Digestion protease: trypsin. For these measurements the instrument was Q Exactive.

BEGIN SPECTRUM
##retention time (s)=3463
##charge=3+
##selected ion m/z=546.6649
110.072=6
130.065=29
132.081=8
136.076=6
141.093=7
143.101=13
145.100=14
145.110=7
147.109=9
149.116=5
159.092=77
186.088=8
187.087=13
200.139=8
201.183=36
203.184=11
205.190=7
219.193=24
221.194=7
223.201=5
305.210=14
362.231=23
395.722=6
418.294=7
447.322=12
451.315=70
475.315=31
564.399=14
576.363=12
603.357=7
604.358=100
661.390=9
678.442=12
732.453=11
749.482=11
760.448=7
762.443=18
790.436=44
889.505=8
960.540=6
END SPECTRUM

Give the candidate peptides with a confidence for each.
[iTRAQ8plex]-GLEWVANIK[iTRAQ8plex] 0.99

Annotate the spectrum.
* 159.092 = Imm-W
* 186.088 = int. AN
* 305.210 = intact tag
* 362.231 = b1+
* 447.322 = a2+
* 451.315 = y1+
* 475.315 = b2+
* 564.399 = y2+
* 576.363 = a3+
* 604.358 = b3+
* 678.442 = y3+
* 732.453 = y4-NH3+
* 749.482 = y4+
* 762.443 = a4+
* 790.436 = b4+
* 889.505 = b5+
* 960.540 = b6+